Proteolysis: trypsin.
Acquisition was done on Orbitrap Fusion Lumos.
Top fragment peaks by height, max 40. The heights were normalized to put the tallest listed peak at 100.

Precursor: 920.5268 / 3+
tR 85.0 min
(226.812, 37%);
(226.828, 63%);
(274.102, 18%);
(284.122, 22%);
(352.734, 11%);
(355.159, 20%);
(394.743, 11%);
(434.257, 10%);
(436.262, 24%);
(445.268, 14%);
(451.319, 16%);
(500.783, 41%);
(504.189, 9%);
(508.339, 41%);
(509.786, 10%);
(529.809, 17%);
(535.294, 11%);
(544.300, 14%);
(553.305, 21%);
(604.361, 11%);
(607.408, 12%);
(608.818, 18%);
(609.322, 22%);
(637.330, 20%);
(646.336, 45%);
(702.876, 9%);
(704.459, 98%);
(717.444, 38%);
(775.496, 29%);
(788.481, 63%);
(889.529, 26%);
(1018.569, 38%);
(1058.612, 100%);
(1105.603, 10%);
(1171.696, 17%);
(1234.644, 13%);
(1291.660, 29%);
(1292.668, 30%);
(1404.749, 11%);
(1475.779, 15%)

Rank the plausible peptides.
1. [TMTpro]-ELGLATESEGIAILPADAPVGK[TMTpro]: 0.99

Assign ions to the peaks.
y1 at 451.319 | y2 at 508.339 | y3 at 607.408 | y4 at 704.459 | y4(2+) at 352.734 | y5 at 775.496 | y8 at 1058.612 | y8(2+) at 529.809 | y9 at 1171.696 | b1 at 434.257 | b3 at 604.361 | b4 at 717.444 | b5 at 788.481 | b6 at 889.529 | b7 at 1018.569 | b8 at 1105.603 | b9 at 1234.644 | b10 at 1291.660 | b11 at 1404.749 | b12 at 1475.779 | int SEG at 274.102 | int PAD at 284.122 | int PADA at 355.159 | b10 13C at 1292.668

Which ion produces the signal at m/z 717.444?
The peak at m/z 717.444 is assigned to b4, which represents the first 4 residues (ELGL), charge 1+.

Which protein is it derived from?
Phenylalanine--tRNA ligase beta subunit (pheT, Q6MMJ1), residues 127 to 148.

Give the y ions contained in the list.
y1, y2, y3, y4, y5, y8 and y9.